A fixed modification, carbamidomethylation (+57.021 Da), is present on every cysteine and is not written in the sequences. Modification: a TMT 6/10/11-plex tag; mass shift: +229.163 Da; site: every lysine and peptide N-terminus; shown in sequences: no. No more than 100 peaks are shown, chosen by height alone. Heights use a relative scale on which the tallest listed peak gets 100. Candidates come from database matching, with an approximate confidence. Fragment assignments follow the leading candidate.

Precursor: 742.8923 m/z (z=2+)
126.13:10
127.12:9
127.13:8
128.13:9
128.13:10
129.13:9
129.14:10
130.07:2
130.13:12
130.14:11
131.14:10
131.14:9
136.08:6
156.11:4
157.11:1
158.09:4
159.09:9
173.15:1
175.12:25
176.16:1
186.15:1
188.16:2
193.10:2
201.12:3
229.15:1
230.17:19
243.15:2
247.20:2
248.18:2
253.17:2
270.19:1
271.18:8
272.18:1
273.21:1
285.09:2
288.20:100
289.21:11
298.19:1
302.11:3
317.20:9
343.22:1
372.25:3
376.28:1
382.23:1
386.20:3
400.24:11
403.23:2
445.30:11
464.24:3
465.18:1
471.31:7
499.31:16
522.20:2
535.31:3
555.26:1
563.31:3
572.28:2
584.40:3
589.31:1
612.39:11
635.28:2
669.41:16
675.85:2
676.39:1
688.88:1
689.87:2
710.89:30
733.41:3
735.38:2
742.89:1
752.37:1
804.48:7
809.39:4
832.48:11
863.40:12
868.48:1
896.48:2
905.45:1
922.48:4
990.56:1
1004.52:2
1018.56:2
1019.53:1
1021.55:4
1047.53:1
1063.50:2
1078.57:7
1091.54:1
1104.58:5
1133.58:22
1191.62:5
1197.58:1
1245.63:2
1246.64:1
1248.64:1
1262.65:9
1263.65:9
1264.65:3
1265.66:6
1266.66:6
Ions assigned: 126.13: reporter ion | 127.12: reporter ion | 127.13: reporter ion | 128.13: reporter ion | 128.13: reporter ion | 129.13: reporter ion | 129.14: reporter ion | 130.13: reporter ion | 130.14: reporter ion | 131.14: reporter ion | 131.14: reporter ion | 136.08: Y immonium | 157.11: y1-H2O | 158.09: y1-NH3 | 159.09: W immonium | 175.12: y1 | 230.17: cleaved tag | 270.19: y2-H2O | 271.18: y2-NH3 | 288.20: y2 | 289.21: y2 isotope | 302.11: int. WD | 317.20: b1 | 386.20: y3-NH3 | 400.24: b2-CH4SO | 403.23: y3 | 464.24: b2 | 465.18: int. YWD | 499.31: b3-CH4SO | 522.20: int. GYWD | 535.31: a3 | 563.31: b3 | 572.28: y4-NH3 | 589.31: y4 | 612.39: b4-CH4SO | 669.41: b5-CH4SO | 676.39: b4 | 710.89: p-CH4SO++ | 733.41: b5 | 742.89: p++ | 752.37: y5 | 809.39: y6 | 832.48: b6-CH4SO | 868.48: a6 | 896.48: b6 | 905.45: y7-NH3 | 922.48: y7 | 1004.52: y8-NH3 | 1018.56: b7-CH4SO | 1021.55: y8 | 1104.58: y9-CH4SO | 1133.58: b8-CH4SO | 1197.58: b8
Peptide: SM(ox)VLGYWDIR [99%]
Precursor error: +0.3 ppm | Matched intensity: 77% | Bond coverage: 9 of 9 | Source protein: Glutathione S-transferase Mu 5 (Gstm5, Q9Z1B2) | Residues: 6-15 | Species: Rattus norvegicus | Stretches of unproven order: none

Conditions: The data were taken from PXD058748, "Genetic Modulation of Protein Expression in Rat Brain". organism=Rattus norvegicus. Protease: trypsin. Fragmentation: HCD; instrument: Orbitrap Fusion.